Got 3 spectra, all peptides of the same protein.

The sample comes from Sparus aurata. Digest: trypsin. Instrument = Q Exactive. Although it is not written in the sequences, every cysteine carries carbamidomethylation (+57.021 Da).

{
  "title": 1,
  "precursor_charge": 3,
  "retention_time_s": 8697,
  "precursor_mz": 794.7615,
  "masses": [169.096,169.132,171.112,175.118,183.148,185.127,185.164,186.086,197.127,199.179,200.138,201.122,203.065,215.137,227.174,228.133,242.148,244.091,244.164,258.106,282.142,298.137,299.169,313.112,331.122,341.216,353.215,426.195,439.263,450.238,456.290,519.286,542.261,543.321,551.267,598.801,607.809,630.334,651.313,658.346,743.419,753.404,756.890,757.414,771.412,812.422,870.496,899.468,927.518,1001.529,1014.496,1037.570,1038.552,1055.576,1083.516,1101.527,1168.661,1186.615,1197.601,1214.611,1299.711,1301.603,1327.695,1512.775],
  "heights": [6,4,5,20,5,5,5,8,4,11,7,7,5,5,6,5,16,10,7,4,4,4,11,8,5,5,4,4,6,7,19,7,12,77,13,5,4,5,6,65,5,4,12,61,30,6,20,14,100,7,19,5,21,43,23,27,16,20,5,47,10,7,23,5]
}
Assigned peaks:
internal-PA 169.096
internal-GL 171.112
y1 175.118
internal-AL 185.127
internal-QG 186.086
internal-LL-CO 199.179
internal-SL 201.122
internal-DS 203.065
internal-LL 227.174
internal-LQ 242.148
internal-QD 244.091
internal-LQG 299.169
internal-QDS-H2O 313.112
internal-QDS 331.122
y4-NH3 439.263
b7++ 450.238
y4 456.290
y10-H2O++ 519.286
b9-H2O++ 542.261
y5 543.321
b9++ 551.267
b10-H2O++ 598.801
b10++ 607.809
y6 658.346
a6 743.419
b6-H2O 753.404
b13++ 756.890
y7 757.414
b6 771.412
y8 870.496
b7 899.468
y9 927.518
b8 1014.496
y10-H2O 1037.570
y10-NH3 1038.552
y10 1055.576
b9-H2O 1083.516
b9 1101.527
y11 1168.661
a10 1186.615
b10 1214.611
b11 1327.695
b13 1512.775
Top hit: ERVCLLQDSLLQGLVDSPALR (firm)

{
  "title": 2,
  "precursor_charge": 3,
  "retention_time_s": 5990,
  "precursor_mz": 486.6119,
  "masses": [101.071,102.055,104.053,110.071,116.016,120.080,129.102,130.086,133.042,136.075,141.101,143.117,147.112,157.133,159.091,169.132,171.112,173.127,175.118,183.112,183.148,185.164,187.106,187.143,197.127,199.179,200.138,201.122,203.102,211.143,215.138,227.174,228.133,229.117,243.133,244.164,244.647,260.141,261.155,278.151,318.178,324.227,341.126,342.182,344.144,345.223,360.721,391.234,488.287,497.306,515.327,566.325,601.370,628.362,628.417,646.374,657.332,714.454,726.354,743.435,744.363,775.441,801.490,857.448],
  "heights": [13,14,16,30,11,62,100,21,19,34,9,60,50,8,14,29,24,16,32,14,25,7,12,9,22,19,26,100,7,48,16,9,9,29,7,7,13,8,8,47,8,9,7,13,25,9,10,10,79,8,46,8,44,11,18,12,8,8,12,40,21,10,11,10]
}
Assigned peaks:
M immonium 104.053
y1-H2O 129.102
y1-NH3 130.086
C(cam) immonium 133.042
b3-H2O++ 141.101
a2 143.117
y1 147.112
b2 171.112
y4++ 244.647
y2-H2O 260.141
y2 278.151
internal-ILP 324.227
internal-PLM 342.182
y3 391.234
y4 488.287
b5 497.306
y5 601.370
b6 657.332
y6 714.454
b7-H2O 726.354
b7 744.363
y7 801.490
b8 857.448
Top hit: GLKPTCSILPLMK (firm)

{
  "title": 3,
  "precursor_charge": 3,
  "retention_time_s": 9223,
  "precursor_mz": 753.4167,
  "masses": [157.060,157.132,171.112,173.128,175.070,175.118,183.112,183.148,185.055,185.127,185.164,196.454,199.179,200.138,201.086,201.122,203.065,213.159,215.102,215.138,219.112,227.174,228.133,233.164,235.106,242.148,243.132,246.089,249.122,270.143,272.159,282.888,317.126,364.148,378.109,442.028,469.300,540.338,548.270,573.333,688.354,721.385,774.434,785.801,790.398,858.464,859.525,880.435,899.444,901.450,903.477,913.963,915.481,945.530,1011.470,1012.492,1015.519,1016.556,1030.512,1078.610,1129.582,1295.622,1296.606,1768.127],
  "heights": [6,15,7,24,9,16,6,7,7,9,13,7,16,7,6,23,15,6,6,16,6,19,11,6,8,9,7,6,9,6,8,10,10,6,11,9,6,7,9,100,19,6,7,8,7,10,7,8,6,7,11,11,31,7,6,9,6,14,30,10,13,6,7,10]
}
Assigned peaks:
y1 175.118
a2 199.179
b2 227.174
internal-GGL 228.133
internal-AYE 364.148
b4 469.300
y5 573.333
y6 688.354
y8 858.464
y9 915.481
b8 945.530
y10-H2O 1012.492
b9 1016.556
y10 1030.512
y11 1129.582
Top hit: LLLEIAYEAIVDGGLDPSTLR (firm)

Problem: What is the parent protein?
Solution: Fatty acid synthase (FASN, A0A671VFH0).